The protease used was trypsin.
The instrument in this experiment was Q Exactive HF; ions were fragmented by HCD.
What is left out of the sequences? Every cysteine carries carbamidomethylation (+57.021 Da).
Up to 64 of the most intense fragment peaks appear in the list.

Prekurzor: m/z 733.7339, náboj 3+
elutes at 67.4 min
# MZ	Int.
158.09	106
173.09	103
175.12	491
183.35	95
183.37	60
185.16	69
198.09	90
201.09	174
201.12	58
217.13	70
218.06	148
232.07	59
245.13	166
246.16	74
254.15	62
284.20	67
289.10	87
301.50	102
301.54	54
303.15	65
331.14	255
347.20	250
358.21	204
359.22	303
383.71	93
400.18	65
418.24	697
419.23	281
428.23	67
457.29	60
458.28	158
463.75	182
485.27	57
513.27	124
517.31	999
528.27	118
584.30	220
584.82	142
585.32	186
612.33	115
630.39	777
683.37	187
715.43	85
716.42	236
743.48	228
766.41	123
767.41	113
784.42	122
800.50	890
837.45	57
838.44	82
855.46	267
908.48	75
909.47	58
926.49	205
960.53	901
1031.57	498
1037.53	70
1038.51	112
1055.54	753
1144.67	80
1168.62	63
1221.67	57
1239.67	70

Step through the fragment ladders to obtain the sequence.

Precursor (3+) at m/z 733.7339: neutral mass 2198.180 Da.

y ladder (C-terminus first), start = water + proton (19.018):
y1 175.12: +156.10 = R
y2 246.16: +71.04 = A
y3 347.20: +101.04 = T
y4 418.24: +71.04 = A
y5 517.31: +99.07 = V
y6 630.39: +113.08 = L/I
y7 743.48: +113.09 = L/I
y8 800.50: +57.02 = G
y9 960.53: +160.03 = C(+57.02)
y10 1031.57: +71.04 = A
How far from the last y ion to MH+? 1167.62 = an unread stretch

The b series is read from the N-terminus and starts from a proton (1.007):
b ion 584.30: +583.29 = an unread stretch
b ion 683.37: +99.07 = V
b ion 784.42: +101.05 = T
b ion 855.46: +71.04 = A
b ion 926.49: +71.03 = A
b ion 1055.54: +129.05 = E
b ion 1168.62: +113.08 = L/I
b ion 1239.67: +71.05 = A

So far the sequence reads <gap 583.29>VTAAELACGLLVATAR, with masses in place of the unread parts. L = Leu or Ile.

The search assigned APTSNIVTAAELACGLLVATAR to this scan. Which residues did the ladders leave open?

APTSNI accounts for the 583.29 gap (calc. 583.297).
Its calculated mass is 2198.173 Da, and the precursor gives 2198.180.

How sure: 0.95
Competing matches: PATSNIVTAAELACGLLVATAR 0.05
Ion assignments (first sequence): 158.09 is y1-NH3, 173.09 is internal TA, 175.12 is y1, 201.09 is internal AE, 201.12 is internal VT, 218.06 is internal CG, 232.07 is internal AC, 246.16 is y2, 284.20 is internal GLL, 289.10 is internal ACG, 331.14 is internal CGL, 347.20 is y3, 400.18 is internal PTSN, 418.24 is y4, 513.27 is internal PTSNI, 517.31 is y5, 584.30 is b6, 612.33 is internal PTSNIV, 630.39 is y6, 683.37 is b7, 743.48 is y7, 766.41 is b8-H2O, 784.42 is b8, 800.50 is y8, 837.45 is b9-H2O, 855.46 is b9, 908.48 is b10-H2O, 909.47 is b10-NH3, 926.49 is b10, 960.53 is y9, 1031.57 is y10, 1037.53 is b11-H2O, 1038.51 is b11-NH3, 1055.54 is b11, 1168.62 is b12, 1239.67 is b13